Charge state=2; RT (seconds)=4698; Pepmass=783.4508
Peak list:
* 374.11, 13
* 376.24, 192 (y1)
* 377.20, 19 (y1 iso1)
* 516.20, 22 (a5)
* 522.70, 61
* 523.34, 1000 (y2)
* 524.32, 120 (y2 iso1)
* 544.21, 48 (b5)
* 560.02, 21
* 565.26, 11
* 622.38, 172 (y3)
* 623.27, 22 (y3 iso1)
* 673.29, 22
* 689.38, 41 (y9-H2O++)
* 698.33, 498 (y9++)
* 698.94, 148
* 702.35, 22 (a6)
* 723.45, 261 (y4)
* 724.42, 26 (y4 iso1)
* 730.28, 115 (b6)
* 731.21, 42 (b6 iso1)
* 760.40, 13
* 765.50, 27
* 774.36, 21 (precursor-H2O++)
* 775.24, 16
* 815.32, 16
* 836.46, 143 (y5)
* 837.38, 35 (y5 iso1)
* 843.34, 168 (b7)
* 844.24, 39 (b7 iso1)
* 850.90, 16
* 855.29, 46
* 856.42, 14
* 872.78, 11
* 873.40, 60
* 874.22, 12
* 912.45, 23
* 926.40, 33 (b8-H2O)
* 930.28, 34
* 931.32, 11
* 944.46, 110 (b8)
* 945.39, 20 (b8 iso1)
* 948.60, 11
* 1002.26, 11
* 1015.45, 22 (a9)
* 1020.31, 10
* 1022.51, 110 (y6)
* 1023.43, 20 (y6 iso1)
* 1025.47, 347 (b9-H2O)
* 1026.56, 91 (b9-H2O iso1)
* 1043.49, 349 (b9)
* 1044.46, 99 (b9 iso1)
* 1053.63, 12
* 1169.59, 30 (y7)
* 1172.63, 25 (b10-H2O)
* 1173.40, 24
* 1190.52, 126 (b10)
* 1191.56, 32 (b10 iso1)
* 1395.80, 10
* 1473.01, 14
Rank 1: GIPEFWLTVFK(tmt) 0.99
Modified residues: a TMT 6/10/11-plex tag on K11 | Chemical formula: C76[13C]4H117N14[15N]O17 | Theoretical neutral mass: 1564.8856 Da | Precursor mass error: +0.9 ppm | Intensity explained: 87% | Taxon: Homo sapiens | Order taken from the database: G1-I2, P3-E4

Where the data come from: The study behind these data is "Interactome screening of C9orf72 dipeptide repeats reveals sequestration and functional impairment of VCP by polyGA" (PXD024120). The sample was prepared from Homo sapiens. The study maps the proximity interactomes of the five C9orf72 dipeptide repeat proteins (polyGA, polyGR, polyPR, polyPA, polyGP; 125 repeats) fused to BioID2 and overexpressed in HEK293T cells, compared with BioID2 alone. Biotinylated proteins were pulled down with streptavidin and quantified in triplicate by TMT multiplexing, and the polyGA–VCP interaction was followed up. Sample conditions: strain: HEK293T; material: cells; extract: streptavidin pull-down of biotinylated proteins; mixed conditions: BioID2 alone, BioID2-polyGP, -polyGA, -polyPA, -polyGR, -polyPR, pools. The proteins were cleaved with trypsin. The peptide ions were fragmented by CID; the mass spectrometer was Orbitrap Fusion Lumos. Expect fragment mass errors of up to 0.5 m/z.